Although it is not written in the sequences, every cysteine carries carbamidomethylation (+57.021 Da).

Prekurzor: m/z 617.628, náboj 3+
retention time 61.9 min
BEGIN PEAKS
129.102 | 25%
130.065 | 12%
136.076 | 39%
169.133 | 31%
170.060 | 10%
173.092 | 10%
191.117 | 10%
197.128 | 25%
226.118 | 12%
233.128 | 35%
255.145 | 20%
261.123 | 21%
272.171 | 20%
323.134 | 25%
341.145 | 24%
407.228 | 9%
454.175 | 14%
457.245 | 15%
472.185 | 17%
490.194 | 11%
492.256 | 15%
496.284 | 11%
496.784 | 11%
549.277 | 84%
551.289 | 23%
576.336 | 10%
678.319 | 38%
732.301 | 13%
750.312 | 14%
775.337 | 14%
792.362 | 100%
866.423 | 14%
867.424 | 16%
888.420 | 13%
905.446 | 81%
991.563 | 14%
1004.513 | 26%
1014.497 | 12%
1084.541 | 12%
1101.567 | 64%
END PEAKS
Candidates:
- EAASMPYPVINEGGYPR	near certain
Calculated monoisotopic mass: 1849.8669 Da
Bonds covered: 9 of 16
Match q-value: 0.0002
Species: Segatella baroniae
Peak annotations: y2 at 272.17, y4 at 492.26, y5 at 549.28, y6 at 678.32, y7 at 792.36, y8 at 905.45, y9 at 1004.51, y10 at 1101.57, y10²⁺ at 551.29, b5 at 490.19, b7 at 750.31, y2-NH3 at 255.15, y7-NH3 at 775.34, y8-NH3 at 888.42, y10-NH3 at 1084.54, b4-H2O at 341.15, b5-H2O at 472.19, b7-H2O at 732.30, a2 at 173.09, int(PV-CO) at 169.13, int(PV) at 197.13, int(PY-CO) at 233.13, int(PY) at 261.12, int(PYPV) at 457.25, imm Y at 136.08

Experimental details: Sample: Segatella baroniae B14. Recorded for this sample: strain: B14; material: cells; medium: M2-B. Proteolytic enzyme: trypsin. Which instrument and fragmentation? Q Exactive HF and HCD.